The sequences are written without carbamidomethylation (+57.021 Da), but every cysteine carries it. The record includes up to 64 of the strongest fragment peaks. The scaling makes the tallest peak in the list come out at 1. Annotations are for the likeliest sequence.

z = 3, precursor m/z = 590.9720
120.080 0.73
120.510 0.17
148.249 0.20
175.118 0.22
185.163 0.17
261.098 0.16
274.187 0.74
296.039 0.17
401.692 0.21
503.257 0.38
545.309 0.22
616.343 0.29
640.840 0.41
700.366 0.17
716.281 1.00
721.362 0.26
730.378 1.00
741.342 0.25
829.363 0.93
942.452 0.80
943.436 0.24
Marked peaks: 730.378 is y6, 716.281 is b6, 829.363 is b7, 942.452 is b8, 274.187 is y2, 503.257 is y4, 616.343 is y5, 175.118 is y1
Sequences that fit:
#1 EREADDLLVNINDVR, probability 0.99
Molecular formula: C73H123N23O28
Mass error: +1.9 ppm
Matched intensity: 61%
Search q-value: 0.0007
Species: Caenorhabditis elegans
Neutral mass: 1769.894 Da

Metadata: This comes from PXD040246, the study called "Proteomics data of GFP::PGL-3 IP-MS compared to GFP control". The sample was obtained from Caenorhabditis elegans. Experimental condition: material: embryos; treatment: heat stress (26 °C); extract: GFP-Trap immunoprecipitation. The proteins underwent trypsin digestion. Mass spectrometer: Orbitrap Exploris 480. Fragmentation method: HCD.